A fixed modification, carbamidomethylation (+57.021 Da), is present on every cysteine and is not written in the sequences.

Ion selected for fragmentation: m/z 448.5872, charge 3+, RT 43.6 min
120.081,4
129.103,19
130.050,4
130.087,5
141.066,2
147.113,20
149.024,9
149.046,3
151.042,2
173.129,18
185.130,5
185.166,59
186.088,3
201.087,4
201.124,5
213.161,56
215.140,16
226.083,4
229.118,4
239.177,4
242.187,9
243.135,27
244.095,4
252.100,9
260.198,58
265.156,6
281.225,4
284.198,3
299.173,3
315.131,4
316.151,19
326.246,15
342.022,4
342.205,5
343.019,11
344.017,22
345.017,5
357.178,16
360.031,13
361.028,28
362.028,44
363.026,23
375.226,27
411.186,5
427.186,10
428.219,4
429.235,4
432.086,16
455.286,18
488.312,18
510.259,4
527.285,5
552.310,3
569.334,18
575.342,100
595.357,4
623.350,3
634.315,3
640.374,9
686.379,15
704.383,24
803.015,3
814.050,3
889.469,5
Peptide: IVIENAESIDLK, 99%
Modified residues: none
Elemental formula: C59H102N14O21
Calculated monoisotopic mass: 1342.7344 Da
Precursor error: +4.0 ppm
From protein: Ral GTPase-activating protein subunit alpha-1 (RALGAPA1, Q6GYQ0)
Protein positions: 33-44
Species: Homo sapiens
Order taken from the database: I1-V2
Explained peaks:
129.10 → y(1)-H2O+
130.09 → y(1)-NH3+
147.11 → y(1)+
173.13 → internal-SI-CO
185.17 → a(2)+
186.09 → internal-NA
201.09 → internal-AE
201.12 → internal-SI
213.16 → b(2)+
215.14 → internal-IE-CO
226.08 → internal-EN-H2O
229.12 → internal-ID
242.19 → y(2)-H2O+
243.14 → internal-IE
244.10 → internal-EN
260.20 → y(2)+
315.13 → internal-ENA
316.15 → internal-SID
326.25 → b(3)+
342.21 → internal-VIE
357.18 → internal-IEN
375.23 → y(3)+
428.22 → internal-IENA
429.24 → internal-SIDL
455.29 → b(4)+
488.31 → y(4)+
552.31 → b(5)-NH3+
569.33 → b(5)+
575.34 → y(5)+
623.35 → b(6)-NH3+
640.37 → b(6)+
686.38 → y(6)-H2O+
704.38 → y(6)+
889.47 → y(8)+

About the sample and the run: Sample source (organism): Homo sapiens. The digesting enzyme was trypsin. Spectra were acquired by HCD fragmentation.